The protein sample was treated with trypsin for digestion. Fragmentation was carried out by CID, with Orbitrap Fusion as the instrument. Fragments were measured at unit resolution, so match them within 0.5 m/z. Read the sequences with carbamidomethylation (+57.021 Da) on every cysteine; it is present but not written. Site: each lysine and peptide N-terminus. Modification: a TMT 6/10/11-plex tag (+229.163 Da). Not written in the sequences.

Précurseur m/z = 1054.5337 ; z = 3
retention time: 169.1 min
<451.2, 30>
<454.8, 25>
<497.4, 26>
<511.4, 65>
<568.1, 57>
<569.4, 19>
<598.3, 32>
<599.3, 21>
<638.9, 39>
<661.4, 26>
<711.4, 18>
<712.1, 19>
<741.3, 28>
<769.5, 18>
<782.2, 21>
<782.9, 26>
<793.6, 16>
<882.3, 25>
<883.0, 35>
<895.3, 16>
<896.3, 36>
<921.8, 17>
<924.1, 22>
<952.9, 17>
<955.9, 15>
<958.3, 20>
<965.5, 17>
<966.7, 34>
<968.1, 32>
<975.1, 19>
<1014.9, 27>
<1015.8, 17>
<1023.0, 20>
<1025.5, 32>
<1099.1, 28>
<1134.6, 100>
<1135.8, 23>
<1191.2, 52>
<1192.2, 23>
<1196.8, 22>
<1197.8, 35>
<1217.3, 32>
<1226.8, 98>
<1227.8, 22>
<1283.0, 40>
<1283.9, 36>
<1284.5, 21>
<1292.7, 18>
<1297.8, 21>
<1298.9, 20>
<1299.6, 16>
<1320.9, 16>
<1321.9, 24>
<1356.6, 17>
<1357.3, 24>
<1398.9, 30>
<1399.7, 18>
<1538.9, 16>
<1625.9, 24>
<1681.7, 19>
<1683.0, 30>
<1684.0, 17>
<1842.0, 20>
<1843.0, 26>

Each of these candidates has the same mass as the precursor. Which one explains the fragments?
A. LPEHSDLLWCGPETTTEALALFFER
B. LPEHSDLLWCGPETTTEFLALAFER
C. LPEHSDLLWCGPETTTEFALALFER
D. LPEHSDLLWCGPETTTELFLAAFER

Best fit: A

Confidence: firm
Fragment assignments:
| m/z | ion |
|---|---|
| 511.4 | b7^2 |
| 568.1 | b8^2 |
| 1283.0 | b21^2 |
| 966.7 | y8 |
| 598.3 | y4 |
| 1217.3 | b20-18^2 |
| 1398.9 | y12 |
| 451.2 | y3 |
| 741.3 | b10^2 |
| 1014.9 | y17^2 |
| 1843.0 | y16 M+1 |
| 454.8 | b6^2 |
| 1196.8 | y10 |
| 924.1 | b14-18^2 |
| 1297.8 | y11 |
| 782.2 | y6 |
| 1298.9 | y11 M+1 |
| 1842.0 | y16 |
| 569.4 | b3 |
| 1399.7 | y12 M+1 |
| 711.4 | y5 |
| 769.5 | b11^2 |
| 921.8 | y16^2 |
| 1356.6 | b22^2 |
| 1320.9 | b9 |
| 793.6 | b5 |